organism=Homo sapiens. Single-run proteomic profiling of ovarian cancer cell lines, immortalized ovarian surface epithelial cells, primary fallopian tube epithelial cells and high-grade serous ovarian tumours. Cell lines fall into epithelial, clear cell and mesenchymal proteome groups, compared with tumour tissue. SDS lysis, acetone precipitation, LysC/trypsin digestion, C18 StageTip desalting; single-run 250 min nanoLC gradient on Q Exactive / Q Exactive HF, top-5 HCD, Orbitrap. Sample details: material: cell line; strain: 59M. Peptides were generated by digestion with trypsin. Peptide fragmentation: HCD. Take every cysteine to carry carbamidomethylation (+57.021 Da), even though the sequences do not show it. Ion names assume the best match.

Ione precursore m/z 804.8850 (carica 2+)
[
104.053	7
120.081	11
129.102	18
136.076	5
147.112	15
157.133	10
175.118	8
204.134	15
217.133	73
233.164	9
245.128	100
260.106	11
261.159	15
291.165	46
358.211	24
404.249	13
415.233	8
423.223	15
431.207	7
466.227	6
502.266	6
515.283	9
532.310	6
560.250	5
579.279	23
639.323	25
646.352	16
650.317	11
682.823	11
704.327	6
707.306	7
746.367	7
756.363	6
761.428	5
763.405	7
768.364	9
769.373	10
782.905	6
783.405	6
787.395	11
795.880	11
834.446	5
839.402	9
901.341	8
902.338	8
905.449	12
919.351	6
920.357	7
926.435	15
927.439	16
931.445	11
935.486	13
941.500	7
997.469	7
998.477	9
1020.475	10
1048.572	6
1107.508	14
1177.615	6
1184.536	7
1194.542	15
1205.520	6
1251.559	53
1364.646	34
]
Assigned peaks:
m/z 147.11: y1 +K
m/z 204.13: y2 +G
m/z 291.17: y3 +S
m/z 404.25: y4 +I
m/z 532.31: y5 +Q
m/z 646.35: y6 +N
m/z 905.45: y8 +CV
m/z 1020.48: y9 +D
m/z 1107.51: y10 +S
m/z 1194.54: y11 +S
m/z 1251.56: y12 +G
m/z 1364.65: y13 +L
m/z 682.82: y13(2+)
m/z 756.36: y14(2+) +F
m/z 245.13: b2 +PF
m/z 358.21: b3 +L
m/z 415.23: b4 +G
m/z 502.27: b5 +S
m/z 704.33: b7 +SD
m/z 1205.52: b11
m/z 129.10: y1-H2O
m/z 515.28: y5-NH3
m/z 217.13: a2
m/z 795.88: prec-H2O(2+)
m/z 233.16: int(FL-CO)
m/z 260.11: int(CV)
m/z 261.16: int(FL)
m/z 120.08: F immonium
Proposed sequence: PFLGSSDCVNQISGK [confident]
Chemical formula: C68H109N19O24S | Mass error: -3.7 ppm | Matched intensity: 63% | Protein match: Oxysterol-binding protein-related protein 8 (OSBPL8, Q9BZF1)